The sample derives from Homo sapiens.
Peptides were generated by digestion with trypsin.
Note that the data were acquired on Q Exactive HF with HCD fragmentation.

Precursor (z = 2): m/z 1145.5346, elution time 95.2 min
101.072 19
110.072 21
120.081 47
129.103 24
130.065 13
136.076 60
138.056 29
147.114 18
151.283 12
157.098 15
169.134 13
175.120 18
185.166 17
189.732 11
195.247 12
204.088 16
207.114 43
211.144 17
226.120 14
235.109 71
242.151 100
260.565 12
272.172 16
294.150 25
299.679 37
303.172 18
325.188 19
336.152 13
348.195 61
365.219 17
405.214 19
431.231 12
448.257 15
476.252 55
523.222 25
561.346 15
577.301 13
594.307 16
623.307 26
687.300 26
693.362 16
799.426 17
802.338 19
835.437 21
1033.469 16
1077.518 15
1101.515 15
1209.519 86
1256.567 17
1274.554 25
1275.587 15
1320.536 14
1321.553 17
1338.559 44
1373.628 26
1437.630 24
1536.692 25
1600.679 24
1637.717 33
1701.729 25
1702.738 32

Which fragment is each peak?
ion	m/z
y1 +K	147.11
y2 +M(+15.99)	294.15
y5 +TYE	687.30
y6 +D	802.34
y9 +PYF	1209.52
y10 +E	1338.56
y11 +V	1437.63
y12 +Y	1600.68
y13 +T	1701.73
b2 +AY	235.11
b3 +I	348.20
b4 +Q	476.25
y1-H2O	129.10
y5-CH4SO	623.31
y10-H2O	1320.54
y10-NH3	1321.55
y11-CH4SO	1373.63
y12-CH4SO	1536.69
y17-NH3^2+	1101.52
b7-H2O	835.44
a2	207.11
a4	448.26
internal IQ	242.15
internal YIQ	405.21
internal PYFD	523.22
Q immonium	101.07
F immonium	120.08
Y immonium	136.08
y13 isotope	1702.74

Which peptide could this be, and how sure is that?
  AYIQITYVEPYFDTYEM(+15.99)K, probability 99%